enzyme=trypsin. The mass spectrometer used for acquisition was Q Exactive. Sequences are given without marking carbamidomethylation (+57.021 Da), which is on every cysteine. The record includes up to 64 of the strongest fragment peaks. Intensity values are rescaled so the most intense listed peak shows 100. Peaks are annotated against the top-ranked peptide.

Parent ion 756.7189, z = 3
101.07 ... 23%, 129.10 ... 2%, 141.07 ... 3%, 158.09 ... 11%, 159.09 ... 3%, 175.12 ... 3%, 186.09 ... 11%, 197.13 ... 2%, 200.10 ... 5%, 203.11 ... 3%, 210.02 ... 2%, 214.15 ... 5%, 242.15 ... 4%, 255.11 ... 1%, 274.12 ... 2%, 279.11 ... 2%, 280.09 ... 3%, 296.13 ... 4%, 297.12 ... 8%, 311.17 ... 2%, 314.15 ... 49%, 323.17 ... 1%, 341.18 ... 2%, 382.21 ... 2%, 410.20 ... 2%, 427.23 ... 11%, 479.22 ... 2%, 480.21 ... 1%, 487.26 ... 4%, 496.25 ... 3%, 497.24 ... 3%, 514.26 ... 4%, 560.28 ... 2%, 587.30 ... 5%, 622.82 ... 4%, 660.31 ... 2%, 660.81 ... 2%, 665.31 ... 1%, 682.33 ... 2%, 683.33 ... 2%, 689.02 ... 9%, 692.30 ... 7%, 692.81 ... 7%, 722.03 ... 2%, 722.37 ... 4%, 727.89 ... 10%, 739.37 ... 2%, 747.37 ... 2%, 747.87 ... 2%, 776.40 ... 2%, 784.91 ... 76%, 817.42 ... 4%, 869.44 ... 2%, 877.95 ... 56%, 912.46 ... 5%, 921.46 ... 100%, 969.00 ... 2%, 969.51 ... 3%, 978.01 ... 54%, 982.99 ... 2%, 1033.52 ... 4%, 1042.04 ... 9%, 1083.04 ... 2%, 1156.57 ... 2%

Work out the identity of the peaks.
175.12: y(1), 817.42: y(8), 487.26: y(9) 2+, 587.30: y(11) 2+, 622.82: y(12) 2+, 727.89: y(14) 2+, 784.91: y(16) 2+, 877.95: y(17) 2+, 921.46: y(18) 2+, 978.01: y(19) 2+, 1042.04: y(20) 2+, 186.09: b(2), 314.15: b(3), 427.23: b(4), 514.26: b(5), 560.28: y(5)-H2O, 1156.57: y(11)-NH3, 776.40: y(16)-NH3 2+, 869.44: y(17)-NH3 2+, 912.46: y(18)-H2O 2+, 969.00: y(19)-H2O 2+, 1033.52: y(20)-NH3 2+, 296.13: b(3)-H2O, 297.12: b(3)-NH3, 410.20: b(4)-NH3, 496.25: b(5)-H2O, 497.24: b(5)-NH3, 682.33: b(6)-H2O, 158.09: a(2), 200.10: AQ internal, 214.15: QL-CO internal, 242.15: QL internal, 274.12: SW internal, 101.07: imm(Q), 159.09: imm(W), 969.51: y(19)-H2O 2+ isotope

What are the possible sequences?
NAQLSWGGPLAAERPAAQTSSR [almost certain]

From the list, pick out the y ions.
y1, y8, y9, y11, y12, y14, y16, y17, y18, y19 and y20.

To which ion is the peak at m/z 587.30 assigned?
m/z 587.30 is due to y(11) 2+, that is, the last 11 residues (AERPAAQTSSR), charge 2+.

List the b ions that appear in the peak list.
b2, b3, b4 and b5.

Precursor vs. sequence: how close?
The calculated value is m/z 756.7208, and the resulting error is -2.6 ppm.